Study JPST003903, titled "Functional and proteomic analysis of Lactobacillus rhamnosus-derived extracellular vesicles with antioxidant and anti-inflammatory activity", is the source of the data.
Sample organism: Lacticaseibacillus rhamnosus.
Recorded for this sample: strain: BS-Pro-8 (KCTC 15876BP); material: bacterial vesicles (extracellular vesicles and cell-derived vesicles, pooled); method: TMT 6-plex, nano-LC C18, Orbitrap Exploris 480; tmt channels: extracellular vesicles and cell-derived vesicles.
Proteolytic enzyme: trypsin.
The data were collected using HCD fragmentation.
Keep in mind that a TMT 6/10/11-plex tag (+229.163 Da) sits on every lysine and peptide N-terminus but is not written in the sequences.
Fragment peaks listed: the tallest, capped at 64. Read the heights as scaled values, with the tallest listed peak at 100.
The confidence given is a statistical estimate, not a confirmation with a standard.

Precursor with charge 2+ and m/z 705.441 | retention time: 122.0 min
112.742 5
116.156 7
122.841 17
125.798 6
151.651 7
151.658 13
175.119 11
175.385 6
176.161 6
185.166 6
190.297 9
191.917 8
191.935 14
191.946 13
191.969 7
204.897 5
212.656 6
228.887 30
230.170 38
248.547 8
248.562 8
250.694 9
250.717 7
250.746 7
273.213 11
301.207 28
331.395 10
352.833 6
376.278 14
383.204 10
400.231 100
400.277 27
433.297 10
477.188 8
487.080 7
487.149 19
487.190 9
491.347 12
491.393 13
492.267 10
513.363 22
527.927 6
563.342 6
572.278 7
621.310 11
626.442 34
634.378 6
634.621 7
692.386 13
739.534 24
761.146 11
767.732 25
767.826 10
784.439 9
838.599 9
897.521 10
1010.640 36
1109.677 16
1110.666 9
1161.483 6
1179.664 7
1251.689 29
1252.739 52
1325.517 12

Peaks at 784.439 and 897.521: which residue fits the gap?
The residue mass of leucine or isoleucine (L/I) is 113.084, which matches the gap of 113.082.

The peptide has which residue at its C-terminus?
R (arginine).

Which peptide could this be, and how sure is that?
AVLLIVGDGPAR
Confidence: confident
Next best: none close

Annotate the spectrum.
{"y1": 175.12, "intact tag": 230.17, "a1": 273.21, "b1": 301.21, "y4-NH3": 383.20, "y4": 400.23, "b2": 400.28, "b3": 513.36, "y6": 572.28, "b4": 626.44, "b5": 739.53, "y8": 784.44, "b6": 838.60, "y9": 897.52, "b8": 1010.64, "y11": 1109.68}

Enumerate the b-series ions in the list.
b1, b2, b3, b4, b5, b6 and b8.

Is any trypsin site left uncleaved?
There are none.

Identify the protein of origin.
1,2-diacylglycerol 3-glucosyltransferase (BWR10_03865, A0A179YCV6), residues 234 to 245 (other genes whose proteins hold it: 1).